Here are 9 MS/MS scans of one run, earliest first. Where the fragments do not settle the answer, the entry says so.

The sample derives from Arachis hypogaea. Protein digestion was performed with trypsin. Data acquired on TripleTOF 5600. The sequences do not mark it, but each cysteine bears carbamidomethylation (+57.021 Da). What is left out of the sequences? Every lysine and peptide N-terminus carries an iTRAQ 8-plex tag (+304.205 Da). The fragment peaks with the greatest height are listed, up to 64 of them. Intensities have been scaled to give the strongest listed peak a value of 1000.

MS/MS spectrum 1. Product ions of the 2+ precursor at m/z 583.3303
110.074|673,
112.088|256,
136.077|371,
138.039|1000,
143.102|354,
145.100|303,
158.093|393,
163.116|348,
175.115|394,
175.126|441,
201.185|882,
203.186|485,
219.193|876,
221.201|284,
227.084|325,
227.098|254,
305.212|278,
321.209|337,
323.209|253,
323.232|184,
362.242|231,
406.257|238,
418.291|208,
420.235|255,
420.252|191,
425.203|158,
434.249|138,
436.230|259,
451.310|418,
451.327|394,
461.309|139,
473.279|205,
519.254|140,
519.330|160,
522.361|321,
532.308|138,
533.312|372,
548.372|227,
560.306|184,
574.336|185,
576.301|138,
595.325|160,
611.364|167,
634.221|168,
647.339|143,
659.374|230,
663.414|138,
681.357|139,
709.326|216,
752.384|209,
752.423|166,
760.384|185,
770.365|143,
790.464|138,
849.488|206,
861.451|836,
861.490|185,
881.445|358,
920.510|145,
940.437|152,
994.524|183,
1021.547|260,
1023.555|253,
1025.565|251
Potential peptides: {"TTVGWAAR": "65%"}
Fragment matches:
ion	m/z
y6	659.37
b1 +T	406.26
b5	849.49
b6 +A	920.51
y1-17	158.09
p-18^2	574.34
immonium R-17	112.09
cleaved tag	305.21

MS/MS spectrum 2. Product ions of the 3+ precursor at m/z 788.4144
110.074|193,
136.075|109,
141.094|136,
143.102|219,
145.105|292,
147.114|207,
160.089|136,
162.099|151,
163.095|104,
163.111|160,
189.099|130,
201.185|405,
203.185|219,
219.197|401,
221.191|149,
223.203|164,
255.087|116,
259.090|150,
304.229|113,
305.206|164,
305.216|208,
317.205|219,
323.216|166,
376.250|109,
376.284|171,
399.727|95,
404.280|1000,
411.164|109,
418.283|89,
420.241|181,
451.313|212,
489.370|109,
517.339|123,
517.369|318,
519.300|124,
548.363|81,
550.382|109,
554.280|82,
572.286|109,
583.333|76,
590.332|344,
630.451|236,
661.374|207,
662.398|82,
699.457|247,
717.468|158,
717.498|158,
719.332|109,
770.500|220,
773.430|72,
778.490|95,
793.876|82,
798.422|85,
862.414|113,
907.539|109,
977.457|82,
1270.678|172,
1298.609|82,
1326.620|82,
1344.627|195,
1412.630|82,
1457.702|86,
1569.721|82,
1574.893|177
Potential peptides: unassigned

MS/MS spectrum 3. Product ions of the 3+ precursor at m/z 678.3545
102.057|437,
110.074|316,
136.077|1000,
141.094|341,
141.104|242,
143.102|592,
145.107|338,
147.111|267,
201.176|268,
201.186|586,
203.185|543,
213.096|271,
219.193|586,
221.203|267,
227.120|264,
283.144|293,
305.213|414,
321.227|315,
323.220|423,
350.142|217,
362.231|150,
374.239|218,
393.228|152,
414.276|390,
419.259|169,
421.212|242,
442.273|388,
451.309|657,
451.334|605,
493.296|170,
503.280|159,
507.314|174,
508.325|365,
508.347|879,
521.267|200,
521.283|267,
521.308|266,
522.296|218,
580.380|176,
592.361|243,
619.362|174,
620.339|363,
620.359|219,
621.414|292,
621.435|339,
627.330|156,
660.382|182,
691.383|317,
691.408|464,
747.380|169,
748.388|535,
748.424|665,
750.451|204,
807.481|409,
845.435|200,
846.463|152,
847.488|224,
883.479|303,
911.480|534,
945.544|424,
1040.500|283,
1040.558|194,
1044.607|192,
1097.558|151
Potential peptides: unknown

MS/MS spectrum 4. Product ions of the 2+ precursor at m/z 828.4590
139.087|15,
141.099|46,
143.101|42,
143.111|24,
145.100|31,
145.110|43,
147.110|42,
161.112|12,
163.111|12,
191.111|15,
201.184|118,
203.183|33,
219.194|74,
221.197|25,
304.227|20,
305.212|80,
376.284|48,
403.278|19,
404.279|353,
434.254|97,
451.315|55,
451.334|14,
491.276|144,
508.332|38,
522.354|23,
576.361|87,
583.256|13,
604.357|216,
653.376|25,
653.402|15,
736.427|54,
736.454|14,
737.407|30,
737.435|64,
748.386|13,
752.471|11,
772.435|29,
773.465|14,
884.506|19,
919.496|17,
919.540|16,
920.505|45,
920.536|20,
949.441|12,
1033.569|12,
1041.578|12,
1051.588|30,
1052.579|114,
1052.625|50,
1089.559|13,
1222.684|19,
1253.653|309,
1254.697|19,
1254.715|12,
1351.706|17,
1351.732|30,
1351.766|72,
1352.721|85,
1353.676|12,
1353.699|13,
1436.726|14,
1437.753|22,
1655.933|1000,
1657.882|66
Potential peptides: {"VHHQLNDGK": "40%"}
Fragment matches:
ion	m/z
y1 +K	451.32
y2 +G	508.33
y4 +ND	737.41
b1 +V	404.28
b5	919.54
b6 +N	1033.57
a1	376.28
p	1655.93
cleaved tag	305.21

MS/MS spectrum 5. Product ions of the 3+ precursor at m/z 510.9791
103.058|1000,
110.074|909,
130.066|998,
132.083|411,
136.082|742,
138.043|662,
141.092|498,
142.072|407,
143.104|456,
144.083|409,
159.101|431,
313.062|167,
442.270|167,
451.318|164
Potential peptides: unknown

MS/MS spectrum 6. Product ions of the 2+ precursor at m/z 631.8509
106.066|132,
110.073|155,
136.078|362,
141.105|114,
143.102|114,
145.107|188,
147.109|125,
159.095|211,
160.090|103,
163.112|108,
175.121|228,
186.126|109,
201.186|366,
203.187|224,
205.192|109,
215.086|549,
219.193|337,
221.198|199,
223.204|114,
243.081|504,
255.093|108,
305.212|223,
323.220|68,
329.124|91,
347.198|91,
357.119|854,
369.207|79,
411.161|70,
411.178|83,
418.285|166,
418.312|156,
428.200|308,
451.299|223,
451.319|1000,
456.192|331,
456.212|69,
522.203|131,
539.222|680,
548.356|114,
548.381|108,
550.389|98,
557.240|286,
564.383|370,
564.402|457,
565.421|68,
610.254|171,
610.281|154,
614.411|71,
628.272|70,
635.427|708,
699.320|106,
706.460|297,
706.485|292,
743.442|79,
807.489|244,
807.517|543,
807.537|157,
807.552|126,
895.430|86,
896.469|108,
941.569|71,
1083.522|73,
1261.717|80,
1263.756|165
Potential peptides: unassigned

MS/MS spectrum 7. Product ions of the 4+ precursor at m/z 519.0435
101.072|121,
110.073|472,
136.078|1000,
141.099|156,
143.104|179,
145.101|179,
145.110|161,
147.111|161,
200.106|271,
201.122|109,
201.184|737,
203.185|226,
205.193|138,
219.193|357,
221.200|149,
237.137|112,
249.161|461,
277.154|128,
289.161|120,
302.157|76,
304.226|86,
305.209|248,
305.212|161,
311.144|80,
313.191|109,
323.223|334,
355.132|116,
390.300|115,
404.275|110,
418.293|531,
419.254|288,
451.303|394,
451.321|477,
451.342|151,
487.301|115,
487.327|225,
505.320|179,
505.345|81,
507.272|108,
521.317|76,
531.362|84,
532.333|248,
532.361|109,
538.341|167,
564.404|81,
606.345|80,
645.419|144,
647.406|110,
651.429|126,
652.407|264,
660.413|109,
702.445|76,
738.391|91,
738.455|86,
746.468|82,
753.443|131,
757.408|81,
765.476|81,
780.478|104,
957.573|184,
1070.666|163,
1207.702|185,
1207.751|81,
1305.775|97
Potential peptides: {"LSFQAQQDISSLK": "80%"}
Fragment matches:
ion	m/z
y1 +K	451.32
y2 +L	564.40
y3 +S	651.43
y4 +S	738.46
b1 +L	418.29
b2 +S	505.32
b3 +F	652.41
b2-18	487.33
a1	390.30
immonium Q	101.07
cleaved tag	305.21

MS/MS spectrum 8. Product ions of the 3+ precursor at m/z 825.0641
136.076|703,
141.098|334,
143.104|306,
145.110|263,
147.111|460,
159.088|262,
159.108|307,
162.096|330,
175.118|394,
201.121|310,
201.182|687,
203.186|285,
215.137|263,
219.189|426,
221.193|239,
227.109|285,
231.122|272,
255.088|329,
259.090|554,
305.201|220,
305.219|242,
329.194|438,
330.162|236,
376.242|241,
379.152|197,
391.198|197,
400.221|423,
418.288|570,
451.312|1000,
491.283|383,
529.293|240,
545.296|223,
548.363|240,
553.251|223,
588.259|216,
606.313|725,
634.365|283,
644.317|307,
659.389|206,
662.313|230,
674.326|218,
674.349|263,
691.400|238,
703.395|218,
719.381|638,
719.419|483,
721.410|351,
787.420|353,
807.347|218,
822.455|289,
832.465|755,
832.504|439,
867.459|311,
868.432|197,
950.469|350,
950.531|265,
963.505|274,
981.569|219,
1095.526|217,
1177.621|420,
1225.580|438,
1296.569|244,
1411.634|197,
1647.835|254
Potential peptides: {"WDLIMVDAPTGYYDEAPGR": "70%"}
Fragment matches:
ion	m/z
y1 +R	175.12
y3 +PG	329.19
y4 +A	400.22
y7 +YDE	807.35
y12	1296.57
y13 +D	1411.63
b1 +W	491.28
b2 +D	606.31
b4 +LI	832.47
b5 +M	963.51
b7 +VD	1177.62
a3	691.40
immonium Y	136.08
immonium W	159.09

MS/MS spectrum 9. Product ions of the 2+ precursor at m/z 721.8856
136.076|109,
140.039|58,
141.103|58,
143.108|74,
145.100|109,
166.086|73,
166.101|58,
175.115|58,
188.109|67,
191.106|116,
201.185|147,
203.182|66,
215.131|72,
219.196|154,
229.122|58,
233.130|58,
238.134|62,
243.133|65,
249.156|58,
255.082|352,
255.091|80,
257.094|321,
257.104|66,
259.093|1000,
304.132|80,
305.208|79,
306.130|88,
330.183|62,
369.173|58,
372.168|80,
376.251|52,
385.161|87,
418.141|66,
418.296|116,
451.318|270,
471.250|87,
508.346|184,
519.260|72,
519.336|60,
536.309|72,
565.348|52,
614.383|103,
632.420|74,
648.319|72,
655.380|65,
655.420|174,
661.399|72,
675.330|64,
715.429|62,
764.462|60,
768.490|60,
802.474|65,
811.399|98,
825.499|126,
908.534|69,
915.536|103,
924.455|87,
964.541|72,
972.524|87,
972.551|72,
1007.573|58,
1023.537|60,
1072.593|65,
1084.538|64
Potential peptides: unassigned